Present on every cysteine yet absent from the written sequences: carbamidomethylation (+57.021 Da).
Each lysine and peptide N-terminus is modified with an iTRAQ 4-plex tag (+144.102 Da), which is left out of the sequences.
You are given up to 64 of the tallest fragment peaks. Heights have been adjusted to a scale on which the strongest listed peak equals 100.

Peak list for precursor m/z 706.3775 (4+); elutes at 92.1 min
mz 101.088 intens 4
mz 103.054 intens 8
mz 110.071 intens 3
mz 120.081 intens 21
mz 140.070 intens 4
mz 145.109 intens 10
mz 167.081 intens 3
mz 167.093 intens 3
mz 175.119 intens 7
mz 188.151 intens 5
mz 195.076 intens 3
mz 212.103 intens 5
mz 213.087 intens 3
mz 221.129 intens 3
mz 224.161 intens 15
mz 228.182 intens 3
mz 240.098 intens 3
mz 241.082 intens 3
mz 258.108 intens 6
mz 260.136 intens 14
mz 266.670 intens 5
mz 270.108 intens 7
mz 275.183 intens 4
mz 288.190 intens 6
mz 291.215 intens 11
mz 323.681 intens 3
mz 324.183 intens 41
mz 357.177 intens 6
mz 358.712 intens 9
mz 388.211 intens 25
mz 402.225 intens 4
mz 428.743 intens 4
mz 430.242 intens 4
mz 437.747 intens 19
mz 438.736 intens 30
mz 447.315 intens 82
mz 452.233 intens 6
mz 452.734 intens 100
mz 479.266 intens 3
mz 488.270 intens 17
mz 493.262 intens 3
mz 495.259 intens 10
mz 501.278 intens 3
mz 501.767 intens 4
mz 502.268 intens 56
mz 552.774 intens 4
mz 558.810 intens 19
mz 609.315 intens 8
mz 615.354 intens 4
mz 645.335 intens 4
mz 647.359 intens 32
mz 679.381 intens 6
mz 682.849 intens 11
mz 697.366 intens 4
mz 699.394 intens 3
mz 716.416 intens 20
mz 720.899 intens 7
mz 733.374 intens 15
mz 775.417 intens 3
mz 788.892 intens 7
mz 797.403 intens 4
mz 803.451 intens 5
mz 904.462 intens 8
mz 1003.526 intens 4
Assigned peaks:
| m/z | ion |
|---|---|
| 175.12 | y1 |
| 447.32 | y2 |
| 224.16 | y2^2 |
| 716.42 | y5 |
| 358.71 | y5^2 |
| 803.45 | y6 |
| 402.23 | y6^2 |
| 437.75 | y7^2 |
| 495.26 | y8^2 |
| 552.77 | y9^2 |
| 609.32 | y10^2 |
| 682.85 | y11^2 |
| 733.37 | y12^2 |
| 797.40 | y13^2 |
| 260.14 | b1 |
| 266.67 | b2^2 |
| 647.36 | b3 |
| 324.18 | b3^2 |
| 775.42 | b4 |
| 388.21 | b4^2 |
| 904.46 | b5 |
| 452.73 | b5^2 |
| 1003.53 | b6 |
| 502.27 | b6^2 |
| 558.81 | b7^2 |
| 615.35 | b8^2 |
| 679.38 | b9^2 |
| 699.39 | y5-NH3 |
| 428.74 | y7-H2O^2 |
| 788.89 | y13-NH3^2 |
| 493.26 | b6-H2O^2 |
| 720.90 | b10-H2O^2 |
| 240.10 | internal QE-H2O |
| 258.11 | internal QE |
| 270.11 | internal PGD |
| 357.18 | internal QEV |
| 645.34 | internal KDQE |
| 120.08 | Imm-F |
| 145.11 | cleaved tag |
Putative peptide: DKDQEVLLQTFLDDASPGDKR (prob. 99%)
Modifications: only the fixed ones
Elemental formula: C114[13C]9H200N31[15N]3O41
Monoisotopic mass: 2821.4823 Da
Cleavages seen: 18 of 20
Taxon: Homo sapiens
Order not shown by the fragments: P17-D19

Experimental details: Sample source (organism): Homo sapiens. Protease used: trypsin. MS instrument: LTQ Orbitrap | fragmentation: HCD.